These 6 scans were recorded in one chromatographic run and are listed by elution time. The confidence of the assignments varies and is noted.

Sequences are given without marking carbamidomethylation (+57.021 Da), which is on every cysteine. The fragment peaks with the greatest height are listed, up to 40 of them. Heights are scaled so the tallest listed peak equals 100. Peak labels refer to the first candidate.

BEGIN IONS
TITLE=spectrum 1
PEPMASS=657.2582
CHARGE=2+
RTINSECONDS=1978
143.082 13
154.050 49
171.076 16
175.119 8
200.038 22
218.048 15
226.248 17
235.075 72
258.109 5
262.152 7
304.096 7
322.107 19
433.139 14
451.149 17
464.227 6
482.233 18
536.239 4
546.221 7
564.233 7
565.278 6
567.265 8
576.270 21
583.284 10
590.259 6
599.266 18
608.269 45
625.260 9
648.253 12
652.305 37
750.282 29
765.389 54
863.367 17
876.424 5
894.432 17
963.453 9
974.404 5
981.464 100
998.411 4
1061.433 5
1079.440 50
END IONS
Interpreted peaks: 981.46: y(9)-H3PO4, 235.08: b(2), 765.39: y(7)-H3PO4, 1079.44: y(9), 608.27: p-H3PO4^2, 652.31: y(6)-H3PO4, 750.28: y(6), 322.11: b(3), 482.23: y(4), 894.43: y(8)-H3PO4, 451.15: b(4), 863.37: y(7), 171.08: b(2)-CH4SO, 433.14: b(4)-H2O, 648.25: p-H2O^2, 583.28: y(5), 625.26: p-CH4SO^2, 175.12: y(1), 304.10: b(3)-H2O, 564.23: b(5), 546.22: b(5)-H2O, 262.15: y(2), 565.28: y(5)-H2O, 464.23: y(4)-H2O, 974.40: y(8)-H2O, 1061.43: y(9)-H2O, 258.11: b(3)-CH4SO, 536.24: a(5)
Leading candidate: SM(ox)SELS(ph)TGYSR
Confidence in the match: probable
Not ruled out: SM(ox)SELST(ph)GYSR, unlikely
Too few site-determining ions to place the modification firmly.
Backbone bonds with an ion: 8 of 10
Order not shown by the fragments: S1-M2, G8-Y9

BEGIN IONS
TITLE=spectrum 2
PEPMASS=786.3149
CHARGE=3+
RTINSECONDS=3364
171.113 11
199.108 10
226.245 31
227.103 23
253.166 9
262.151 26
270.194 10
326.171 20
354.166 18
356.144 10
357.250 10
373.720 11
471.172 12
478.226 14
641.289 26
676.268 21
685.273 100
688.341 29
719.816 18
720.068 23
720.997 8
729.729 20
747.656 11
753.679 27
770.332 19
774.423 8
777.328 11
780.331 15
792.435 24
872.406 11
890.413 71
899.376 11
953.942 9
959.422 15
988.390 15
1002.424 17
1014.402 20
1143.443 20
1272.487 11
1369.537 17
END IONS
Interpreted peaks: 685.27: y(11)^2, 890.41: b(8)-H3PO4, 641.29: y(5), 262.15: y(2), 227.10: internal PE, 676.27: y(11)-H2O^2, 1014.40: y(8), 1143.44: y(9), 770.33: y(6), 1369.54: y(11), 988.39: b(8), 478.23: y(4), 471.17: internal PEED, 899.38: y(7), 777.33: b(7)-H3PO4, 1272.49: y(10), 199.11: internal PE-CO, 356.14: internal PEE, 270.19: b(2), 253.17: b(2)-NH3
Leading candidate: LRPS(ph)SS(ph)SIPEEDEEYTDSR
Confidence in the match: unlikely
Not ruled out: LRPSS(ph)S(ph)SIPEEDEEYTDSR, unlikely; LRPS(ph)S(ph)SSIPEEDEEYTDSR, unlikely; LRPS(ph)SSS(ph)IPEEDEEYTDSR, unlikely
Too few site-determining ions to place the modification firmly.

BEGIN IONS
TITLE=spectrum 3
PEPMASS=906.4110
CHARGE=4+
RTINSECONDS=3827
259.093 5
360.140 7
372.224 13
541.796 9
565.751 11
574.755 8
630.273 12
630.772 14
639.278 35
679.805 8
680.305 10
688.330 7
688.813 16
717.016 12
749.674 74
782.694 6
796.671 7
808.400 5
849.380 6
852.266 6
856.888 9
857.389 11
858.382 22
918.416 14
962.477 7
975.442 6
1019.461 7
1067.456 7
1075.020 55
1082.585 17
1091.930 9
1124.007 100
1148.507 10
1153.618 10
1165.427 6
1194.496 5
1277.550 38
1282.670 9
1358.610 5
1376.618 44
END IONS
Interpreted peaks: 1124.01: y(19)^2, 749.67: y(19)^3, 1075.02: y(19)-H3PO4^2, 1376.62: b(13), 1277.55: b(12), 639.28: b(12)^2, 1082.59: y(9), 688.81: b(13)^2, 918.42: b(9), 630.77: b(12)-H2O^2 13C, 372.22: y(3), 630.27: b(12)-H2O^2, 565.75: b(11)-H2O^2, 680.31: b(13)-NH3^2, 1148.51: b(11), 1153.62: y(10), 541.80: y(9)^2, 1282.67: y(11), 679.81: b(13)-H2O^2, 574.76: b(11)^2, 1019.46: b(10), 688.33: b(7), 360.14: internal ETE, 782.69: y(20)^3, 975.44: y(16)^2, 259.09: internal EE, 1358.61: b(13)-H2O
Leading candidate: KTGGNTETETEEVPEAS(ph)EEEIEAPVQEEKPQK
Confidence in the match: probable
Not ruled out: none
Backbone bonds with an ion: 11 of 31
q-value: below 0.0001
Order not shown by the fragments: K1-E7, T8-E9, P14-A16, S17-I21, P24-K29, P30-K32

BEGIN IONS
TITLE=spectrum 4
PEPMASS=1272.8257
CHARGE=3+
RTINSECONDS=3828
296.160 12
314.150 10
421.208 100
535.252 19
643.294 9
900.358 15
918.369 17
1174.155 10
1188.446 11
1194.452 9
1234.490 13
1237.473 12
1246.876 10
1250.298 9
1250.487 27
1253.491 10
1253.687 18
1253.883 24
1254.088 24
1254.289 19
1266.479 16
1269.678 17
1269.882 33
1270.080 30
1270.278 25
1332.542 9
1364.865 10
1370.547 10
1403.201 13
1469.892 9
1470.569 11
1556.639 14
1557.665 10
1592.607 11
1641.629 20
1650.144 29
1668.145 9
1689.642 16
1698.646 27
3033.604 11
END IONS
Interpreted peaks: 421.21: y(4), 1698.65: b(31)^2, 1641.63: b(30)^2, 535.25: y(5), 1689.64: b(31)-H2O^2, 296.16: b(3)-H2O, 1592.61: b(30)-H3PO4^2, 1188.45: y(10)-NH3, 1557.67: b(15)-H2O, 1370.55: b(26)^2, 643.29: b(6), 1332.54: y(12)-NH3
Leading candidate: ELAAEESDGSVKEDDDDDEDSSESGKS(ph)EM(ox)VNPSFA
Confidence in the match: unlikely
Not ruled out: ELAAEESDGS(ph)VKEDDDDDEDSSESGKSEM(ox)VNPSFA, unlikely; ELAAEES(ph)DGSVKEDDDDDEDSSESGKSEM(ox)VNPSFA, unlikely; ELAAEESDGSVKEDDDDDEDSSES(ph)GKSEM(ox)VNPSFA, unlikely
Too few site-determining ions to place the modification firmly.

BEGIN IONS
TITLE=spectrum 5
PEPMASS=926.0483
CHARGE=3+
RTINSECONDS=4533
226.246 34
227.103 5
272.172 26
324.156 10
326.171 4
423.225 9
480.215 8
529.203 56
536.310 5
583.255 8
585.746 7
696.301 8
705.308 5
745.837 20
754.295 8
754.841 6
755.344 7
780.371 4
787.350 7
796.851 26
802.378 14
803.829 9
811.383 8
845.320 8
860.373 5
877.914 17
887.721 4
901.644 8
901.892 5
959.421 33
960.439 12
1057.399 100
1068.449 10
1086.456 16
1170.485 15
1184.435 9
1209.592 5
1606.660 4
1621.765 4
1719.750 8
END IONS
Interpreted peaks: 1057.40: y(8), 529.20: y(8)^2, 959.42: y(8)-H3PO4, 272.17: y(2), 796.85: y(13)^2, 1086.46: b(10)-H3PO4, 1170.49: y(9), 324.16: internal EPP, 1184.44: b(10), 803.83: b(14)^2, 423.23: internal PPEV, 1719.75: b(15), 754.30: b(13)^2, 480.22: y(8)-H3PO4^2, 811.38: b(15)-H3PO4^2, 845.32: y(6), 585.75: y(9)^2, 755.34: b(14)-H3PO4^2 13C, 787.35: b(7), 754.84: b(14)-H3PO4^2, 227.10: internal EP, 860.37: b(15)^2, 705.31: b(13)-H3PO4^2, 536.31: internal PPEVI, 1606.66: b(14), 1621.77: b(15)-H3PO4, 326.17: internal PEV
Leading candidate: LEDKDGET(ph)SEPPEVIPDYENS(ph)PR
Confidence in the match: possible
Not ruled out: LEDKDGETS(ph)EPPEVIPDYENS(ph)PR, possible
Too few site-determining ions to place the modification firmly.

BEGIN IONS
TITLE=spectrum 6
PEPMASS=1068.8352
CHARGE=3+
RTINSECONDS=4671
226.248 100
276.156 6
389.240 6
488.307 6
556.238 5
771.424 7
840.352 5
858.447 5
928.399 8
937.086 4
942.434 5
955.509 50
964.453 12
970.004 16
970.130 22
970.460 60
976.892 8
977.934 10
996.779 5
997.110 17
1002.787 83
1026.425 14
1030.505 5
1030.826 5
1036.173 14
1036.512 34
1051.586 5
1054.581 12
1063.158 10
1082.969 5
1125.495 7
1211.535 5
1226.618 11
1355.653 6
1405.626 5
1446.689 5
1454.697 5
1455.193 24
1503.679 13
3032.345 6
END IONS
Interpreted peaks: 1002.79: y(27)^3, 955.51: y(9), 1036.51: p-H3PO4^3 13C, 970.00: y(18)^2, 1036.17: p-H3PO4^3, 1503.68: y(27)^2, 1054.58: y(10), 1226.62: y(12), 1063.16: p-NH3^3, 771.42: y(7), 1125.50: b(20)^2, 1355.65: y(13), 389.24: y(3), 276.16: y(2), 488.31: y(4), 858.45: y(8), 1454.70: y(27)-H3PO4^2, 556.24: internal PTNQD
Leading candidate: VVPTNQDS(ph)DTEPKKETEGDVPSPADVIEK
Confidence in the match: possible
Not ruled out: VVPTNQDSDT(ph)EPKKETEGDVPSPADVIEK, unlikely; VVPT(ph)NQDSDTEPKKETEGDVPSPADVIEK, unlikely
Too few site-determining ions to place the modification firmly.

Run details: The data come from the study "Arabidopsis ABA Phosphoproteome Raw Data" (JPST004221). The sample material stems from Arabidopsis thaliana. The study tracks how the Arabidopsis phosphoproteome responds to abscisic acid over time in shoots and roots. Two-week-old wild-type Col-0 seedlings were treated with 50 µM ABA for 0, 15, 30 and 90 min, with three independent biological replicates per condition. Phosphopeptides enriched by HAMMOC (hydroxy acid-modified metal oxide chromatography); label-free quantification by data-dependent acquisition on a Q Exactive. Experimental condition: strain: Col-0; genotype: wild type; material: root; treatment: abscisic acid (ABA); dose: 50 µM; time: 0 min; extract: phosphopeptide enrichment (HAMMOC). The protease here was trypsin. The peptide ions were fragmented by HCD; the mass spectrometer was Q Exactive.